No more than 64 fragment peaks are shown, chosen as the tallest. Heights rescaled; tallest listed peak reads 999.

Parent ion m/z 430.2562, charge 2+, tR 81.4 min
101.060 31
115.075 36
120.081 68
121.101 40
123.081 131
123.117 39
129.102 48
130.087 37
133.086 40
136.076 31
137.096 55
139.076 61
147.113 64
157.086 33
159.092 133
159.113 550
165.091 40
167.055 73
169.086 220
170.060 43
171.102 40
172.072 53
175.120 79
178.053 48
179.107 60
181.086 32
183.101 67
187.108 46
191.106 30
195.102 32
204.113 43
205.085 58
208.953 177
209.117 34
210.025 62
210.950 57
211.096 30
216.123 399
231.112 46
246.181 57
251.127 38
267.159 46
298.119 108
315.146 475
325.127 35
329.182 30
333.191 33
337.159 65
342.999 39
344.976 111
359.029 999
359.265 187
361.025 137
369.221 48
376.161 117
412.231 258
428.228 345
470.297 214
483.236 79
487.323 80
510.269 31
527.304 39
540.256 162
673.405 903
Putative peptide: SVWQLVK
Probability: 99%
Close rivals: none
Formula: C41H66N10O10
Calculated mass: 858.4963 Da
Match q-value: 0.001
Precursor neutral mass: 858.498 Da
What each peak is: 673.405 y5, 159.113 a2, 428.228 internal WQL, 470.297 y4-NH3, 359.265 y3, 159.092 immonium W, 487.323 y4, 483.236 b4-H2O, 147.113 y1, 246.181 y2, 129.102 y1-H2O, 187.108 b2, 130.087 y1-NH3

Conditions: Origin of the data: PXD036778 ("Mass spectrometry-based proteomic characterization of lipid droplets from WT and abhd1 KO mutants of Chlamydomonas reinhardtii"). Sampled organism(s): Chlamydomonas reinhardtii. Sample details: material: isolated lipid droplets; treatment: nitrogen starvation; genotype: abhd1-1 knockout. Digestion: trypsin. Acquired on Q Exactive HF.